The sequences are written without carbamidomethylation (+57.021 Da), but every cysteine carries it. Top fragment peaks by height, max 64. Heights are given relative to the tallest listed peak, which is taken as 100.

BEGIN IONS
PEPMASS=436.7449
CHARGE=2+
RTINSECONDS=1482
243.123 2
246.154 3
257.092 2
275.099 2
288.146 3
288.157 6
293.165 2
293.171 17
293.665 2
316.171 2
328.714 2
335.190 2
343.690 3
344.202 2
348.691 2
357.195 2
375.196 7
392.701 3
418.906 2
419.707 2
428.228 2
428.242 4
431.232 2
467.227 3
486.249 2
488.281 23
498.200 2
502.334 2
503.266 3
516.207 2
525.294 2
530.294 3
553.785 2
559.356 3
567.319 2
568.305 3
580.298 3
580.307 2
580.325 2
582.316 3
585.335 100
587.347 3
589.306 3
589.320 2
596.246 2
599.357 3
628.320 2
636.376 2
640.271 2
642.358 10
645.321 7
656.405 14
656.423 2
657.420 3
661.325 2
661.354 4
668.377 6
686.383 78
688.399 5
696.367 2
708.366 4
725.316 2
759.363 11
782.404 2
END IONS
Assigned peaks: 246.154 y2; 375.196 y3; 488.281 y4; 585.335 y5; 293.171 y5^2+; 686.383 y6; 343.690 y6^2+; 288.157 b3; 357.195 y3-H2O; 567.319 y5-H2O; 568.305 y5-NH3; 668.377 y6-H2O; 428.228 prec-NH3^2+
Proposed sequence: SVTPLEAR (confidence 99%)
Modified residues: none
Theoretical neutral mass: 871.4763 Da
Mass error: -1.2 ppm
Explained intensity: 62%
Cleavages seen: 5 of 7
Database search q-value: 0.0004
Protein's organism: Candidatus Lokiarchaeum
Precursor neutral mass: 871.475 Da

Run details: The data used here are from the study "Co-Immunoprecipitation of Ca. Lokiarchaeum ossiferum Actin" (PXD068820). Taxonomy: Candidatus Lokiarchaeum ossiferum. The protease here was trypsin. MS/MS acquired on timsTOF HT.